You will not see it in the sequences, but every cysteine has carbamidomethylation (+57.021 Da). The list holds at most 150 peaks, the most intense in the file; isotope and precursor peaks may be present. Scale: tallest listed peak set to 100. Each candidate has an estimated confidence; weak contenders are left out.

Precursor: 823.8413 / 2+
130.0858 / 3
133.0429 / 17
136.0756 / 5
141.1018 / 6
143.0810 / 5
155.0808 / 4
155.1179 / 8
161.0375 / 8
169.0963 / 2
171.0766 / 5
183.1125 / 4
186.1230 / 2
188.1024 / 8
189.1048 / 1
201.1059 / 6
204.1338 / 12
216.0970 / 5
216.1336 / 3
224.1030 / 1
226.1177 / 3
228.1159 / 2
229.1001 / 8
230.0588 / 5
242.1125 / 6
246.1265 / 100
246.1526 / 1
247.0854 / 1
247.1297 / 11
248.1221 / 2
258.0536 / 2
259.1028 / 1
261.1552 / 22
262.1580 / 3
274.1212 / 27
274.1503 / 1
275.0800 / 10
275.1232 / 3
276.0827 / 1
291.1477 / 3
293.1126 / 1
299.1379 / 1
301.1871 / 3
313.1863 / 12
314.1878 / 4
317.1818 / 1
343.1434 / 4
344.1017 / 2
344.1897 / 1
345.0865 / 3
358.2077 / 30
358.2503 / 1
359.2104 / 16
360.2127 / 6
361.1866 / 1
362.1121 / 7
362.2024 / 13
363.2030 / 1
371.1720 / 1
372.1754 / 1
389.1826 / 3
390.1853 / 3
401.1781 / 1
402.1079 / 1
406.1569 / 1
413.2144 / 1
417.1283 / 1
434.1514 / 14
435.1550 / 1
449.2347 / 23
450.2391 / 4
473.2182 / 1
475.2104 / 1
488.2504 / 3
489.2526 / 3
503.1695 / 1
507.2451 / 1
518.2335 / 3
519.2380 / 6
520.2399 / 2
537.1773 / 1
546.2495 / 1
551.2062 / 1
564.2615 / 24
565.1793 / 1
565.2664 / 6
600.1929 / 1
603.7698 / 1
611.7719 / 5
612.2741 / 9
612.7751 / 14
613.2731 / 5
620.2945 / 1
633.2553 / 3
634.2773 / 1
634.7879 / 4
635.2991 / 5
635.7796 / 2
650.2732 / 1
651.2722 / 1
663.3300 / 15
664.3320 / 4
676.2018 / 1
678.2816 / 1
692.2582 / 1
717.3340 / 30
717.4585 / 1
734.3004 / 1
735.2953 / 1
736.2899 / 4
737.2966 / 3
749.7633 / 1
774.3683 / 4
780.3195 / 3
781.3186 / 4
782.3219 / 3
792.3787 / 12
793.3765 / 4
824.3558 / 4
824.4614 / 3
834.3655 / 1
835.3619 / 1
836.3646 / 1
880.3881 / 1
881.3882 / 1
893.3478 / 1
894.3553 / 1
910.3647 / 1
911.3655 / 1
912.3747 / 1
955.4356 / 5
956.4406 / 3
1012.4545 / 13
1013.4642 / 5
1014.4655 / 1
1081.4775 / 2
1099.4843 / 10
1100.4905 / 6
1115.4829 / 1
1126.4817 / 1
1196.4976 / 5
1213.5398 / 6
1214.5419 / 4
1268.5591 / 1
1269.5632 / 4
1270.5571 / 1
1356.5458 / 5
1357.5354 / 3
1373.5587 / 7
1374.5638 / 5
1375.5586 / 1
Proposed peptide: unknown
Precursor neutral mass: 1645.668 Da

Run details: The sample is from Homo sapiens. Recorded for this sample: strain: HEK293T; material: recombinant protein purified from conditioned medium; genotype: wild type; protein: FBN1 N-terminal fragment. Proteins were proteolysed with trypsin. Spectra were acquired by HCD fragmentation; the instrument was Q Exactive.